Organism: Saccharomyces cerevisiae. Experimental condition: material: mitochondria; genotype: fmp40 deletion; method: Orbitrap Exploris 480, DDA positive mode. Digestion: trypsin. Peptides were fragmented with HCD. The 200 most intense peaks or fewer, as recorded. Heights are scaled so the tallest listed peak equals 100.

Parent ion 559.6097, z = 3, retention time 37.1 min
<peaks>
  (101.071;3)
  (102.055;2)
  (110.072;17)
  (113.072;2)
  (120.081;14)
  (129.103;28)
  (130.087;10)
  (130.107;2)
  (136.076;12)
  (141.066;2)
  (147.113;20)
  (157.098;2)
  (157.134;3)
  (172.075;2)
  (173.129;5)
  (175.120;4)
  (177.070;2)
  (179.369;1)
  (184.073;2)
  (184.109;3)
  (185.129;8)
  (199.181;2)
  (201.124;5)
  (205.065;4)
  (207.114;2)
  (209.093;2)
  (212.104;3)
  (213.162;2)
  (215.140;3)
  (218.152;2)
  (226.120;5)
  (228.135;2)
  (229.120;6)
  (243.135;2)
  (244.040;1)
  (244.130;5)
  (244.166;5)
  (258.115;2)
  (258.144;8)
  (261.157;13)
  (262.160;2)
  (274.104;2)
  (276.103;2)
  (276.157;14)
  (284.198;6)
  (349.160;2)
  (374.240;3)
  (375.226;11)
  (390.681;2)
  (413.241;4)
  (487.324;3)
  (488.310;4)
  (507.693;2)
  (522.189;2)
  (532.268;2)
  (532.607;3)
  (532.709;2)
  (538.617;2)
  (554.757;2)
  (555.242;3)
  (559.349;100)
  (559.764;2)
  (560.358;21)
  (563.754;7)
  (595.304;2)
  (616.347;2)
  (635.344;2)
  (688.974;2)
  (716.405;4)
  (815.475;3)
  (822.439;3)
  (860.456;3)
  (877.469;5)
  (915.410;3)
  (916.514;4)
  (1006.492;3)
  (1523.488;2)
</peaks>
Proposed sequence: M(+15.99)GASFNHTVNDLINK - 99%
Modified residues: oxidation on M1; Molecular formula: C71H113N21O24S; Calculated mass: 1675.7988 Da; Mass error: +5.0 ppm; Backbone bonds with an ion: 9 of 14; Neutral mass: 1675.807 Da; Residues whose order the peaks leave open: M1-G2, S4-H7, N10-D11
Assignments: [(110.072, "imm(H)"), (120.081, "imm(F)"), (129.103, "y1-H2O"), (130.087, "y1-NH3"), (130.107, "y1-H2O 13C"), (141.066, "b2-CH4SO"), (147.113, "y1"), (177.070, "a2"), (205.065, "b2"), (212.104, "b3-CH4SO"), (244.130, "y2-NH3"), (244.166, "y4²⁺"), (261.157, "y2"), (262.160, "y2 13C"), (276.103, "b3"), (374.240, "y3"), (487.324, "y4"), (716.405, "y6"), (815.475, "y7"), (916.514, "y8")]